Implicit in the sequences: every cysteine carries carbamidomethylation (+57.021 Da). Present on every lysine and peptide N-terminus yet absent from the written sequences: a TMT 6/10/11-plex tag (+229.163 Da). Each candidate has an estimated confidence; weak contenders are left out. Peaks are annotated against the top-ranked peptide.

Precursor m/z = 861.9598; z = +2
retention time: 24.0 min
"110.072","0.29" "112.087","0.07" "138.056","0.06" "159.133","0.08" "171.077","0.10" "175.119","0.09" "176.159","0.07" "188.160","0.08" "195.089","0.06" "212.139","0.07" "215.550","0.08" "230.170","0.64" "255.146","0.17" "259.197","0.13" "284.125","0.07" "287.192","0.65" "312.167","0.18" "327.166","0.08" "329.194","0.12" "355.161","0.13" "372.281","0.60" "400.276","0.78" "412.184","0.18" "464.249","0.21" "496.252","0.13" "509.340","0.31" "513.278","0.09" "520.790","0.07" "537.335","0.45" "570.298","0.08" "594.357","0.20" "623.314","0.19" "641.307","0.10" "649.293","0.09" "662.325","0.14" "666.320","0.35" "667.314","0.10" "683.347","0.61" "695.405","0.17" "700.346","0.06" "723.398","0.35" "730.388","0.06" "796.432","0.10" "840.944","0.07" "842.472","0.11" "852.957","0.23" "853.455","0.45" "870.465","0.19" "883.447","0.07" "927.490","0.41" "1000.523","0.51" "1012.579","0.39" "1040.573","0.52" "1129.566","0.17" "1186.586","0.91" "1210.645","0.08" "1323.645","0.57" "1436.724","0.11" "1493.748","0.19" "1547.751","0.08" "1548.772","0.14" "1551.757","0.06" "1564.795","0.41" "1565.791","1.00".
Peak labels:
m/z 175.119: y1+
m/z 329.194: y3+
m/z 513.278: y5+
m/z 570.298: y6+
m/z 683.347: y7+
m/z 796.432: y8+
m/z 853.455: y9+
m/z 1000.523: y10+
m/z 1129.566: y11+
m/z 1186.586: y12+
m/z 1323.645: y13+
m/z 662.325: y13++
m/z 1436.724: y14+
m/z 287.192: b1+
m/z 400.276: b2+
m/z 537.335: b3+
m/z 594.357: b4+
m/z 723.398: b5+
m/z 870.465: b6+
m/z 927.490: b7+
m/z 464.249: b7++
m/z 1040.573: b8+
m/z 520.790: b8++
m/z 1210.645: b10+
m/z 255.146: y2-NH3+
m/z 312.167: y3-NH3+
m/z 496.252: y5-NH3+
m/z 666.320: y7-NH3+
m/z 259.197: a1+
m/z 372.281: a2+
m/z 509.340: a3+
m/z 695.405: a5+
m/z 842.472: a6+
m/z 1012.579: a8+
m/z 852.957: precursor-H2O++
m/z 171.077: int. P(ox)G
m/z 195.089: int. HG
m/z 284.125: int. P(ox)GP(ox)
m/z 355.161: int. P(ox)GP(ox)A
m/z 412.184: int. P(ox)GP(ox)AG
m/z 110.072: immonium H
m/z 112.087: immonium R-NH3
m/z 230.170: tag ion
Peptide: GLHGEFGLP(ox)GP(ox)AGPR
Estimated probability: 0.75
Alternative assignments: none
Precursor neutral mass: 1721.905 Da

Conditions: The sample derives from Homo sapiens. Enzymatic digestion was performed using trypsin. These are HCD spectra acquired on Q Exactive.